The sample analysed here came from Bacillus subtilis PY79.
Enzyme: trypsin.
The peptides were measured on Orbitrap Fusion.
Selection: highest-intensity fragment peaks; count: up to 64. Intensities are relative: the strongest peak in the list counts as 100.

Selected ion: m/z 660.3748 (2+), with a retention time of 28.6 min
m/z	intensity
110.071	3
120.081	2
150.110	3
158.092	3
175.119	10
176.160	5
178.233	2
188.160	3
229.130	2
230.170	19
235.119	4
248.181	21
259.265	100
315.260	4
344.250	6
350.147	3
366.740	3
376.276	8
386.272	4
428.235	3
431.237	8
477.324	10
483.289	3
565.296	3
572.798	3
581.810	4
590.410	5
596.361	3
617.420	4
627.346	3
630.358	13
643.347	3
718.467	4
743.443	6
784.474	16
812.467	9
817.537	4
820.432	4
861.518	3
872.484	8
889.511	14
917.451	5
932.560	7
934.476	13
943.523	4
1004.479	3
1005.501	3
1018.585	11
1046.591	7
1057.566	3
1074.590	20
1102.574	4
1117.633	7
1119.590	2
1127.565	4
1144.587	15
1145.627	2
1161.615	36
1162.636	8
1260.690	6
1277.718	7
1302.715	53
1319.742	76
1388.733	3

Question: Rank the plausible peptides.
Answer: [TMT6plex]-RNFIEANAR
Est. probability: 99%

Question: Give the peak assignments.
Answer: y1+ +R (175.12); y4+ +ANA (431.24); y7+ +FIE (820.43); y8+ +N (934.48); b1+ +[TMT6plex]-R (386.27); b5+ (889.51); b7+ +AN (1074.59); b8+ +A (1145.63); y1-NH3+ (158.09); y2-NH3+ (229.13); y8-NH3+ (917.45); b2-NH3+ (483.29); b3-NH3+ (630.36); b4-NH3+ (743.44); b5-NH3+ (872.48); b6-NH3+ (943.52); b7-NH3+ (1057.57); a5+ (861.52); a7+ (1046.59); a8+ (1117.63); precursor+ (1319.74); imm F (120.08); tag ion (230.17)

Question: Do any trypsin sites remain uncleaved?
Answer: n = 1; after R1.

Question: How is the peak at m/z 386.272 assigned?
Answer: For m/z 386.272, the assignment is b1+: the first residue (R), charge 1+.

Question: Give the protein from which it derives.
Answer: DNA gyrase subunit B (gyrB, P05652), residues 623 to 631.

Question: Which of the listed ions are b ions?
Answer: b1, b5, b7 and b8.